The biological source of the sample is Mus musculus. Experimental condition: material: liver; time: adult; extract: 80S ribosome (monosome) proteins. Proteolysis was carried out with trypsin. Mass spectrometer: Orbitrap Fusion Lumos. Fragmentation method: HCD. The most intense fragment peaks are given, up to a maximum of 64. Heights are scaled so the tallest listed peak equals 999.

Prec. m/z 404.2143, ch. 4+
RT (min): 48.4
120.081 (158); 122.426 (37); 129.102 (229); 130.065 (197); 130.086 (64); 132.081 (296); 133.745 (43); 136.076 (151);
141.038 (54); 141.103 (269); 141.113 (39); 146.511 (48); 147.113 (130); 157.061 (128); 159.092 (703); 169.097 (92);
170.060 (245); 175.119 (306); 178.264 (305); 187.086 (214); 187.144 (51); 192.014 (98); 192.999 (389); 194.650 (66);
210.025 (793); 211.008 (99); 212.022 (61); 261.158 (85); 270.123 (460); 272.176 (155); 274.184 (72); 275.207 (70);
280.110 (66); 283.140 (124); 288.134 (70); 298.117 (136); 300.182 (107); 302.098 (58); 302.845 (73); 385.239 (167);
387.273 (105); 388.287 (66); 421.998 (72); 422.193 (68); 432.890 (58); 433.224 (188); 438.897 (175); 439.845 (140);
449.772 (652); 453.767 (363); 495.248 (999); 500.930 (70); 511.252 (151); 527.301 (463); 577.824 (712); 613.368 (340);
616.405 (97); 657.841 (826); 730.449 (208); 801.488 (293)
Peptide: LWC(cam)TFHRPELVR (very high, 99%)
Mods: carbamidomethylation on C3
Chemical formula: C74H112N22O17S
Matched intensity: 36%
Bond coverage: 10 of 11
Taxon: Mus musculus
Neutral mass: 1612.828 Da
Order not fixed by the main ion series: P8-E9
Peak identities: y1 (175.119) | y2 (274.184) | y3 (387.273) | y5 (613.368) | y6++ (385.239) | y7++ (453.767) | y7+++ (302.845) | y8++ (527.301) | y9++ (577.824) | y10++ (657.841) | y10+++ (438.897) | y11+++ (500.930) | a2 (272.176) | F immonium (120.081) | W immonium (159.092)